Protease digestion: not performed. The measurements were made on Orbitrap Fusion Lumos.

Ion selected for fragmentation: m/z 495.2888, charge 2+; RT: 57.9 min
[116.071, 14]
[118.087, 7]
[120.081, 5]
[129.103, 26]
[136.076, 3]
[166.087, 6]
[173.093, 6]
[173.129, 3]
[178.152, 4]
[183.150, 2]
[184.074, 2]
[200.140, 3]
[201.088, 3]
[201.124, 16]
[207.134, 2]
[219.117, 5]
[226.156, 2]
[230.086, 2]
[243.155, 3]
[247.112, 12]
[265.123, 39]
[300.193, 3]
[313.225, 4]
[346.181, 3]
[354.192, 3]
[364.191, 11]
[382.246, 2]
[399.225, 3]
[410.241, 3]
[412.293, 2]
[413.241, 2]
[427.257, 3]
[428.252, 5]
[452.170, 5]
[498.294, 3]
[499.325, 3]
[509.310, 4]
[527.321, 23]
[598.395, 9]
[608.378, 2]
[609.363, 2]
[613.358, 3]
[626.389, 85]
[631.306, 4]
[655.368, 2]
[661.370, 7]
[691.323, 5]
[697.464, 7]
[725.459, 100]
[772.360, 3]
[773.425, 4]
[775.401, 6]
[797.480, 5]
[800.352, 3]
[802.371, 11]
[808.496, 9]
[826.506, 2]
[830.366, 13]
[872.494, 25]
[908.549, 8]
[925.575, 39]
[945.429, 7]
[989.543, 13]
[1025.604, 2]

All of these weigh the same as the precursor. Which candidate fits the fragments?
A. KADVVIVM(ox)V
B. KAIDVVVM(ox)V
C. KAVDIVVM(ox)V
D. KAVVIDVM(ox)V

KAIDVVVM(ox)V, choice B. The b and y ion matches total 7 for A, 10 for B, 8 for C and 7 for D.

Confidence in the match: confident, 99%
Fragment matches:
- 725.459: b7
- 626.389: b6
- 265.123: y2
- 872.494: b8
- 527.321: b5
- 201.124: y2-CH4SO
- 247.112: y2-H2O
- 364.191: y3
- 598.395: a6
- 808.496: b8-CH4SO
- 118.087: y1
- 697.464: a7
- 797.480: y8-CH4SO
- 428.252: b4
- 313.225: b3
- 509.310: b5-H2O
- 200.140: b2
- 499.325: a5
- 346.181: y3-H2O
- 399.225: int AIDV
- 613.358: y6-CH4SO
- 427.257: int IDVV
- 410.241: b4-H2O
- 300.193: y3-CH4SO
- 608.378: b6-H2O
- 413.241: int DVVV
- 609.363: b6-NH3